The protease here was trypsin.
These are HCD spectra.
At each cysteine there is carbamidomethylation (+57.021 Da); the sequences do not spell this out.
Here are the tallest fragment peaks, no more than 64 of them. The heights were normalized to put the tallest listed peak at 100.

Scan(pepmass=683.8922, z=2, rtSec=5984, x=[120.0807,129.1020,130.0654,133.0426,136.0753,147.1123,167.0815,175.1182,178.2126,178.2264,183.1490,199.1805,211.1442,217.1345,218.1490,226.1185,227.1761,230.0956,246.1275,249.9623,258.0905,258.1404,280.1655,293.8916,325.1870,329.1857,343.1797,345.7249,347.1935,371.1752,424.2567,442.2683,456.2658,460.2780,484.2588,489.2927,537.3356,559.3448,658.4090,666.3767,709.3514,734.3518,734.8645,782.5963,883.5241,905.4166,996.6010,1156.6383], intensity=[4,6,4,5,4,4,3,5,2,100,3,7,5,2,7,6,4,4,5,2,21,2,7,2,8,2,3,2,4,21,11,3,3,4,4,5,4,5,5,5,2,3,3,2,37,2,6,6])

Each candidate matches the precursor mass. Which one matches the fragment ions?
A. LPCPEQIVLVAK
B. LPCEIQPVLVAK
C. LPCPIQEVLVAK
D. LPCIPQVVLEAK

Best fit: D
Match counts for b and y ions: 6 for A, 6 for B, 7 for C and 13 for D.

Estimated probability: 0.99
Fragment ions:
m/z 129.1020: y1-H2O
m/z 133.0426: imm(C(cam))
m/z 147.1123: y1
m/z 183.1490: a2
m/z 211.1442: b2
m/z 218.1490: y2
m/z 325.1870: int(PQV)
m/z 329.1857: y3-H2O
m/z 343.1797: a3
m/z 347.1935: y3
m/z 371.1752: b3
m/z 424.2567: int(PQVV)
m/z 442.2683: y8 2+
m/z 456.2658: a4
m/z 460.2780: y4
m/z 484.2588: b4
m/z 537.3356: int(PQVVL)
m/z 559.3448: y5
m/z 658.4090: y6
m/z 883.5241: y8
m/z 996.6010: y9
m/z 1156.6383: y10